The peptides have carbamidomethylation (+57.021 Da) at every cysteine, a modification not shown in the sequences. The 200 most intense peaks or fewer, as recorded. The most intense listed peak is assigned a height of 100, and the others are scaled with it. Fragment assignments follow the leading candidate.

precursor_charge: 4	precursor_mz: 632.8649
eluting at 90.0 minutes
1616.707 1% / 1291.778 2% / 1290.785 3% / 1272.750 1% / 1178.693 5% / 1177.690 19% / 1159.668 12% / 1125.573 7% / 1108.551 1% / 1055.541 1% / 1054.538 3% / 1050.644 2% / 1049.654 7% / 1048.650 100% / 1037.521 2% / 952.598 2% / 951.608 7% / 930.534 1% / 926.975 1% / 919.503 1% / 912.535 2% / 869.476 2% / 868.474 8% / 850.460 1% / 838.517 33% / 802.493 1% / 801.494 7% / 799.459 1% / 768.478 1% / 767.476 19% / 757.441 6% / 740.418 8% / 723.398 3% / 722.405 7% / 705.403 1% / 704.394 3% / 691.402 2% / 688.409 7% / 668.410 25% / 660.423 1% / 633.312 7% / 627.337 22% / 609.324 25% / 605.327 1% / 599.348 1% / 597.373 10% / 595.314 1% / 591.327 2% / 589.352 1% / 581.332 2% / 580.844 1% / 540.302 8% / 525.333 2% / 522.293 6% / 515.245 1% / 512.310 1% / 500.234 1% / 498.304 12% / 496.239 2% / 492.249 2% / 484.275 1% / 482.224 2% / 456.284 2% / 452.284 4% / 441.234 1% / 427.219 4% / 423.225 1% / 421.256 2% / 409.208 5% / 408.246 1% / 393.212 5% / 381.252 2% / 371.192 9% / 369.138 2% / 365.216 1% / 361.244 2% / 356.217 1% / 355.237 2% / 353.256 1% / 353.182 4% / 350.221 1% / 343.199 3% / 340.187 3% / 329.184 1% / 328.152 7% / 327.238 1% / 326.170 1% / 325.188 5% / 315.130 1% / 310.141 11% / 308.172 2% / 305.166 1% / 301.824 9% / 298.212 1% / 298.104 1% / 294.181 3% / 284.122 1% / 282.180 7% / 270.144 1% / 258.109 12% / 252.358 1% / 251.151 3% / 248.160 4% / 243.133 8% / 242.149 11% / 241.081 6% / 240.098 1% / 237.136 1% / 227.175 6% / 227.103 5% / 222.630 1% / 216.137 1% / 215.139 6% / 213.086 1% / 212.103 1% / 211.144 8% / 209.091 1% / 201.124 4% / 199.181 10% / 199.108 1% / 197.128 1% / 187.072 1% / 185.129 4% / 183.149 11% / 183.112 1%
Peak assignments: y2+ +TK = 248.160, y3+ +I = 361.244, y4+ +H = 498.304, y5+ +V = 597.373, y6+ +A = 668.410, y7+ +V = 767.476, y8+ +A = 838.517, y9+ +L = 951.608, y10+ +P = 1048.650, y10+++ = 350.221, y11+ +E = 1177.690, y11++ = 589.352, y12+ +I = 1290.785, b2+ +LP = 211.144, b3+ +E = 340.187, b4+ +T = 441.234, b5+ +V = 540.302, b6+ +S = 627.337, b7+ +L = 740.418, b8+ +Q = 868.474, b10+ +EG = 1054.538, b11+ +A = 1125.573, y11-NH3++ = 580.844, y12-H2O+ = 1272.750, b4-H2O+ = 423.225, b5-H2O+ = 522.293, b6-H2O+ = 609.324, b7-H2O+ = 722.405, b8-H2O+ = 850.460, b10-NH3+ = 1037.521, b11-NH3+ = 1108.551, a2+ = 183.149, a5+ = 512.310, int TV-H2O = 183.112, int AL = 185.129, int EG = 187.072, int IT-H2O = 197.128, int PE-CO = 199.108, int LI-CO = 199.181, int TV = 201.124, int PE-H2O = 209.091, int IT = 215.139, int PE = 227.103, int LI = 227.175, int VH = 237.136, int QE-H2O = 240.098, int LQ = 242.149, int IE = 243.133, int HI = 251.151, int QE = 258.109, int PLA = 282.180, int ALI = 298.212, int AVH = 308.172, int PET-H2O = 310.141, int QEG = 315.130, int PET = 328.152, int SLQ = 329.184, int LQE-H2O = 353.182, int GALI = 355.237, int LIE = 356.217, int LQE = 371.192, int PLAV = 381.252, int AVHI = 421.256, int PETV = 427.219, int PLAVA = 452.284, y7+ isotope = 768.478, b8+ isotope = 869.476, y10+ isotope = 1049.654, b10+ isotope = 1055.541, y11+ isotope = 1178.693, y12+ isotope = 1291.778
Candidates:
  LPETVSLQEGALIEPLAVAVHITK 99%
Chemical formula: C115H194N28O35
Calculated monoisotopic mass: 2527.4261 Da
Precursor mass error: +1.7 ppm
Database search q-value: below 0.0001
Protein: L-arabinitol 4-dehydrogenase (SMACR_01577, A0A8S9A1I1)
Species: Sordaria macrospora

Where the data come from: The sample was sourced from Sordaria macrospora. Recorded for this sample: strain: R19027 (wild type); genotype: wild type; genome: PRJNA391581; material: mycelium; time: 7 days; medium: BMM liquid medium; method: trypsin digestion, pH 8. Digested with trypsin.